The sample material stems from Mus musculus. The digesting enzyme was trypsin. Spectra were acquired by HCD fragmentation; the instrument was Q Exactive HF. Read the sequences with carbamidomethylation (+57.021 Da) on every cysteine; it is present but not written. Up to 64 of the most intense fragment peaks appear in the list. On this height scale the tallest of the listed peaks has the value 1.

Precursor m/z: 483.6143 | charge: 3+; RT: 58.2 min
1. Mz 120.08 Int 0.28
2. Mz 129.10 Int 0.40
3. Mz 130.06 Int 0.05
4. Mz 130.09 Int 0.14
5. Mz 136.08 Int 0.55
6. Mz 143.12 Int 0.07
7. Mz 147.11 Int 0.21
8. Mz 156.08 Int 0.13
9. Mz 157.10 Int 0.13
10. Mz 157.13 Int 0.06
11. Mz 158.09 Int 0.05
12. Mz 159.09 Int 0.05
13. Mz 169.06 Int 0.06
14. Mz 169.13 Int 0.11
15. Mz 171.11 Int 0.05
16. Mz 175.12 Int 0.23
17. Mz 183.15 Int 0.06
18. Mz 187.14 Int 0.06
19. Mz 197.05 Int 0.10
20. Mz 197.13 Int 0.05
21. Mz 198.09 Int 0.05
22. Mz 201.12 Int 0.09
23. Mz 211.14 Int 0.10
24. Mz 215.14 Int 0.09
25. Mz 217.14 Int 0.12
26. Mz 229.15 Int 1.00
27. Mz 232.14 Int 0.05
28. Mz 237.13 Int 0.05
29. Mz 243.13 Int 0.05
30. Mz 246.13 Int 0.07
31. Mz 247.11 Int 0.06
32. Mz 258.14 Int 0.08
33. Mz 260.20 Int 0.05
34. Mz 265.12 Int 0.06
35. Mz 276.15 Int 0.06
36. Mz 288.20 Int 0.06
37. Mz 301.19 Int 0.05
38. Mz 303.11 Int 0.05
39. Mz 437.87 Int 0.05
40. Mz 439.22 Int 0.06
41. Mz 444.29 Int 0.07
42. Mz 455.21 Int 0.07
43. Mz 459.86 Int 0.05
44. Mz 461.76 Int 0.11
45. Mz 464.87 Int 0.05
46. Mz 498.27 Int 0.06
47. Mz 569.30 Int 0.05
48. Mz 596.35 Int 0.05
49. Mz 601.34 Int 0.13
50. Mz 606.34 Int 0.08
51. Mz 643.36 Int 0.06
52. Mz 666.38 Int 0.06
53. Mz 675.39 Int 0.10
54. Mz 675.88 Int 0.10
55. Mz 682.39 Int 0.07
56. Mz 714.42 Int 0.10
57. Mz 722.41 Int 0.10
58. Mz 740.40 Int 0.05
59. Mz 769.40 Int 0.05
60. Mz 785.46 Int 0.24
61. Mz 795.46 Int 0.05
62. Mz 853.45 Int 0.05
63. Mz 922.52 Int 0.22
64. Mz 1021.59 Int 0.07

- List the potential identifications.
  VGTGIVHAINNVVR, high, 99%

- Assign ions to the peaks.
  y1 (175.12), y5 (601.34), y6 (714.42), y7 (785.46), y8 (922.52), y8(2+) (461.76), y9 (1021.59), y11(2+) (596.35), y13(2+) (675.39), b2 (157.10), b3 (258.14), y1-NH3 (158.09), y13-H2O(2+) (666.38), a2 (129.10), y13(2+) iso1 (675.88)

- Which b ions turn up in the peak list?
  b2 and b3.

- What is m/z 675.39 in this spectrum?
  m/z 675.39 represents y13(2+), namely the last 13 residues (GTGIVHAINNVVR), charge 2+.

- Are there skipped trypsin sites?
  It has none.